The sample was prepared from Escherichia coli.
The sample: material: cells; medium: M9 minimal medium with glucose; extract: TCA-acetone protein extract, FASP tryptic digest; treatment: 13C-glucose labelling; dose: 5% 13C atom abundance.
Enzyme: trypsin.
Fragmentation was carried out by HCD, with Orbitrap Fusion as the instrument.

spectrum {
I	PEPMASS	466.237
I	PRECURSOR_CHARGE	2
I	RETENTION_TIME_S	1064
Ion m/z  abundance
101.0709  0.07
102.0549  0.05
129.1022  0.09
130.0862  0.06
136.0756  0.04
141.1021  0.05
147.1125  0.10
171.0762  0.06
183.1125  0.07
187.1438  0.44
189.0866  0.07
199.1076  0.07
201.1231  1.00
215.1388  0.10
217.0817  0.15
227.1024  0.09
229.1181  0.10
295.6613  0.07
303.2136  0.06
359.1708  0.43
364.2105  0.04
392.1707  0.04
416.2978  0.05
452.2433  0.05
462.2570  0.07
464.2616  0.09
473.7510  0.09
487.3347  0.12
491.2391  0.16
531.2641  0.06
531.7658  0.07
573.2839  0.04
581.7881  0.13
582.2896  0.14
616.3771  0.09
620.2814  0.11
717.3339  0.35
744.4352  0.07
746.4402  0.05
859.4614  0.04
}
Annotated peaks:
- 392.17: y3
- 491.24: y4
- 620.28: y5
- 717.33: y6
- 359.17: y6++
- 215.14: b2
- 187.14: a2
- 102.05: imm. E
Peptide: TLPEVC(cam)GR
Probability correct: 0.98
Molecular formula: C38H66N12O13S; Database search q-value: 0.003; From protein: Glutamate synthase [NADPH] small chain (gltD, P09832); Protein positions: 89-96; Observed mass: 930.459 Da; Order taken from the database: T1-L2, C6-R8